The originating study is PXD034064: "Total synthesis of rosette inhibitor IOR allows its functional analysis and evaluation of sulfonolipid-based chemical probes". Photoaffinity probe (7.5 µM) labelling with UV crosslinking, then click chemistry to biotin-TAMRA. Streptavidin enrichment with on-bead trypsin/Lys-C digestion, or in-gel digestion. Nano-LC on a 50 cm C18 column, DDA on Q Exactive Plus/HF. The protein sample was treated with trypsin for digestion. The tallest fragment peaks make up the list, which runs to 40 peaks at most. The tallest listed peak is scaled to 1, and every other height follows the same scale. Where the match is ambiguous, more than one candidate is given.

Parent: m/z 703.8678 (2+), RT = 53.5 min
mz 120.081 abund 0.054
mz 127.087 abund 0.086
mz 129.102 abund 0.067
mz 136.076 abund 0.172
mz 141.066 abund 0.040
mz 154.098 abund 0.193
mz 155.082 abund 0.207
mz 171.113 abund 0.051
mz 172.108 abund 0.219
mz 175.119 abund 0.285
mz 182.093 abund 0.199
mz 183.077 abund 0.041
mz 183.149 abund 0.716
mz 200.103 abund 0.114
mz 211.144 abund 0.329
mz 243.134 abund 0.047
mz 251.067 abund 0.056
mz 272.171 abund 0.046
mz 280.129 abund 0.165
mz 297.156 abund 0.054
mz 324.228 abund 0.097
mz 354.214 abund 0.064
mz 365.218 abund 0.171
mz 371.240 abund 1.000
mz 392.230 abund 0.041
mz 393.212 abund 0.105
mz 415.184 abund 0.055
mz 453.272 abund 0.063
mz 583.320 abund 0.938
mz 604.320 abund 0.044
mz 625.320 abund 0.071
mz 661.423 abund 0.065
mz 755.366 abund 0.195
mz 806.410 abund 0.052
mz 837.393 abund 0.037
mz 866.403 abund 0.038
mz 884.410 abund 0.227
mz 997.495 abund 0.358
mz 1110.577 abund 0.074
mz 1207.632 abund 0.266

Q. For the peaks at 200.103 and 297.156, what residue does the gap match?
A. That is a gap of 97.053, so it matches proline (P) (residue mass 97.053).

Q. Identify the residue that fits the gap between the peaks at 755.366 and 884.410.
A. Observed 129.044, residue mass 129.043, matched to glutamate (E).

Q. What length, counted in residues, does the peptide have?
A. The peptide has 13 residues.

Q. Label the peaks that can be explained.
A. 175.119 is y1; 371.240 is y3; 583.320 is y5; 755.366 is y7; 884.410 is y8; 997.495 is y9; 1110.577 is y10; 1207.632 is y11; 604.320 is y11++; 200.103 is b2; 297.156 is b3; 354.214 is y3-NH3; 866.403 is y8-H2O; 182.093 is b2-H2O; 183.077 is b2-NH3; 280.129 is b3-NH3; 392.230 is b4-H2O; 393.212 is b4-NH3; 806.410 is b8-H2O; 172.108 is a2; 183.149 is internal PI-CO; 211.144 is internal PI; 243.134 is internal LE; 324.228 is internal PIL; 415.184 is internal LEGD; 453.272 is internal PILE; 625.320 is internal PILEGD

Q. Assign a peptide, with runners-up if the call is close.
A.
1. QAPILEGDPDPVR [99%]

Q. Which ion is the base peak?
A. At m/z 371.240: y3, corresponding to the last 3 residues (PVR), charge 1+.

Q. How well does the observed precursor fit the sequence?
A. The expected m/z is 703.8673, making the error +0.6 ppm.